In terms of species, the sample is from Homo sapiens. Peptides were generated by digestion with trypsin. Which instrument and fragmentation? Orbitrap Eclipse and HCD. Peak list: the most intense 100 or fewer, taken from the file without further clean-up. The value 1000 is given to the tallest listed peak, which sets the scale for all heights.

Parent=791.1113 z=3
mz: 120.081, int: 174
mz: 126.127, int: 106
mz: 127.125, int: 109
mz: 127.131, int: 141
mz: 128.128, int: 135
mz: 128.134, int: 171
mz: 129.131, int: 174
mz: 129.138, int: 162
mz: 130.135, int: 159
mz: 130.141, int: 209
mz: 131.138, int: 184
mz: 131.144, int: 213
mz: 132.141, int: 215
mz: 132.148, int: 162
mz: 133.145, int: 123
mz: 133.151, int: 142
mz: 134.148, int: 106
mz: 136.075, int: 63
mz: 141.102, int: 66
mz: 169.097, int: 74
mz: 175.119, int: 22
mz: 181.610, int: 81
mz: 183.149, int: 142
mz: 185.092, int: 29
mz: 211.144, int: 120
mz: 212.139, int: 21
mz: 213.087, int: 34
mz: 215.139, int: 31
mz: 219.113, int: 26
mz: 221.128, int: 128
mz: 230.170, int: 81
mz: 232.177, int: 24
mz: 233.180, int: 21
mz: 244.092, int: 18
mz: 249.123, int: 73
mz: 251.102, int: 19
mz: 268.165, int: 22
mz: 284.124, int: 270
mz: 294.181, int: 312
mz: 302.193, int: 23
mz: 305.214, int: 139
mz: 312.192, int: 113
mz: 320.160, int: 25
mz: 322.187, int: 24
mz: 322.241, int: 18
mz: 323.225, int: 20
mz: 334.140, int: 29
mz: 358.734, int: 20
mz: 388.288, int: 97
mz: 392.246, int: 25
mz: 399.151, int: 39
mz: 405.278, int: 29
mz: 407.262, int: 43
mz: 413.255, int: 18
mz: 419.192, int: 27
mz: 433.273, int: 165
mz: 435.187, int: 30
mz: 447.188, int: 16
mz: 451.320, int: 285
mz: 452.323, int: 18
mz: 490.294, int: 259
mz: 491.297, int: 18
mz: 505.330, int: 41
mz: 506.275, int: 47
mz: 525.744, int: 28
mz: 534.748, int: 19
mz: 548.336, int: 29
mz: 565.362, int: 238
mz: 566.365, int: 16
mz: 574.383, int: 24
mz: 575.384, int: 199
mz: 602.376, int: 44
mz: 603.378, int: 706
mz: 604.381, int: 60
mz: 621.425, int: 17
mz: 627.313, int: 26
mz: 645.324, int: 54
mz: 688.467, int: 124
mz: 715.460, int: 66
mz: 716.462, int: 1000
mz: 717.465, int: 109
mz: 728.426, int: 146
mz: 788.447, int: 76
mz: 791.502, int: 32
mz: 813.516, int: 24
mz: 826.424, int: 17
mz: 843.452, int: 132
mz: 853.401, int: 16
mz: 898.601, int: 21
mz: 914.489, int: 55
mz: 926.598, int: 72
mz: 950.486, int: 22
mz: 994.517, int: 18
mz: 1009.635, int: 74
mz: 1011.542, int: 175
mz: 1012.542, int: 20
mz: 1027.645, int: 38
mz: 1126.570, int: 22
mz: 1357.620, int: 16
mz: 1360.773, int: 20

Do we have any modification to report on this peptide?
Yes. What should be reported: a TMTpro tag on the N-terminus and a TMTpro tag on K16.

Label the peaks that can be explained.
120.081 is imm F | 126.127 is reporter ion | 127.125 is reporter ion | 127.131 is reporter ion | 128.128 is reporter ion | 128.134 is reporter ion | 129.131 is reporter ion | 129.138 is reporter ion | 130.135 is reporter ion | 130.141 is reporter ion | 131.138 is reporter ion | 131.144 is reporter ion | 132.141 is reporter ion | 132.148 is reporter ion | 133.145 is reporter ion | 133.151 is reporter ion | 134.148 is reporter ion | 136.075 is imm Y | 141.102 is internal PA-CO | 169.097 is internal PA | 183.149 is internal LP-CO | 185.092 is internal DP-CO | 211.144 is internal LP | 213.087 is internal DP | 215.139 is internal LT | 219.113 is internal FA | 221.128 is internal TF-CO | 249.123 is internal TF | 284.124 is internal ADP | 294.181 is internal PLT-H2O | 305.214 is tag ion | 312.192 is internal PLT | 320.160 is internal TFA | 334.140 is internal FAD | 399.151 is internal DPAD | 405.278 is a1 | 433.273 is b1 | 435.187 is internal TFAD | 447.188 is internal PADY | 451.320 is y1 | 452.323 is y1 13C | 490.294 is b2 | 491.297 is b2 13C | 506.275 is y6 2+ | 548.336 is y2-NH3 | 565.362 is y2 | 566.365 is y2 13C | 575.384 is a3 | 603.378 is b3 | 604.381 is b3 13C | 645.324 is internal PLTFAD | 688.467 is a4 | 716.462 is b4 | 717.465 is b4 13C | 728.426 is y3 | 813.516 is b5 | 826.424 is y4-NH3 | 843.452 is y4 | 898.601 is a6 | 914.489 is y5 | 926.598 is b6 | 994.517 is y6-NH3 | 1009.635 is b7-H2O | 1011.542 is y6 | 1012.542 is y6 13C | 1027.645 is b7 | 1126.570 is y7 | 1360.773 is b10

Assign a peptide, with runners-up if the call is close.
[+304.2071]-QGLLPLTFADPADYNK[+304.2071]
Match confidence: very strong

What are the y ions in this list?
y1, y2, y3, y4, y5, y6 and y7.

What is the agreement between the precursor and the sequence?
Error in ppm: +1.7 (calculated m/z 791.1100).

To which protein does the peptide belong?
Aconitate hydratase, mitochondrial (ACO2, Q99798), residues 702 to 717.